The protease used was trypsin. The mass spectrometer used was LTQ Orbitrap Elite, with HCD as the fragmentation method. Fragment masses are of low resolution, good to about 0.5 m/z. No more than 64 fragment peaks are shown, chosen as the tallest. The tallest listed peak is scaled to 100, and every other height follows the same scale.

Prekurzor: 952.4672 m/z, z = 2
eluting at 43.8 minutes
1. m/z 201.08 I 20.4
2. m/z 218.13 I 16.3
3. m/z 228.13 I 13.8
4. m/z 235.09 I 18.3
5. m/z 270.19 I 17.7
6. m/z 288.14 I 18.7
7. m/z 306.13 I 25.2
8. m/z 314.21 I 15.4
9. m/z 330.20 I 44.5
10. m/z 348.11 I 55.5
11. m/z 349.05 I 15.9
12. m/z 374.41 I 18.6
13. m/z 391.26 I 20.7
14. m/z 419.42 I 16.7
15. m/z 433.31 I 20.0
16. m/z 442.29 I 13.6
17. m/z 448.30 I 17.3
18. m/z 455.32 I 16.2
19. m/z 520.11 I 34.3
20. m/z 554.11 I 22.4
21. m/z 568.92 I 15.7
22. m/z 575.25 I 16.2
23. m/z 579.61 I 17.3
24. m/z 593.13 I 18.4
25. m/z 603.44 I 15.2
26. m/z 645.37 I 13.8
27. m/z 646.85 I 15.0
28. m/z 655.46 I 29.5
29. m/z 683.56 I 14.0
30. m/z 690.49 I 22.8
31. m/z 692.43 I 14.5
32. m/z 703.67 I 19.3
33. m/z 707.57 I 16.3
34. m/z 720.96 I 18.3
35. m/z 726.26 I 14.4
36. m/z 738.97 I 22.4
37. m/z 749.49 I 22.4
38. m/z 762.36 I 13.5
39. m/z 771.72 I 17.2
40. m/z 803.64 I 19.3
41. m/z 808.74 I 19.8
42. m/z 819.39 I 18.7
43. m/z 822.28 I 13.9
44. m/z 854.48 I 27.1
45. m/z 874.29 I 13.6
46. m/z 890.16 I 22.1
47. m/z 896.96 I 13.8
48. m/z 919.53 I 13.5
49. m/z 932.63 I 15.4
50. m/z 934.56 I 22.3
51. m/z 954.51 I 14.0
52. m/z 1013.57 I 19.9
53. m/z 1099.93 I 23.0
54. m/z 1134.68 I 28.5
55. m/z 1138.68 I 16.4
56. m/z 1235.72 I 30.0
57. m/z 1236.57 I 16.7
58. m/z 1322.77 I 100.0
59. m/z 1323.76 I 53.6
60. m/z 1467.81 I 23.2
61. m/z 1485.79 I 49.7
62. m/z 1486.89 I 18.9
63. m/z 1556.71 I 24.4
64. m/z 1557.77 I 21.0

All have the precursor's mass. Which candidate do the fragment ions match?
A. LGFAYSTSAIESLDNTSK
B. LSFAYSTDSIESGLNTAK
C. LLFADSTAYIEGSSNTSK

The answer is LSFAYSTDSIESGLNTAK, option B. Matched b and y ions per candidate: 0 for A, 14 for B and 3 for C.

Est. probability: 0.99
Marked peaks:
  201.08 b2
  218.13 y2
  330.20 b3-H2O
  348.11 b3
  391.26 a4
  419.42 b4
  433.31 y4
  603.44 y6
  690.49 y7
  819.39 y8
  932.63 y9
  954.51 b9-H2O
  1134.68 y11
  1235.72 y12
  1236.57 y12 iso1
  1322.77 y13
  1323.76 y13 iso1
  1467.81 y14-H2O
  1485.79 y14
  1486.89 y14 iso1
  1556.71 y15
  1557.77 y15 iso1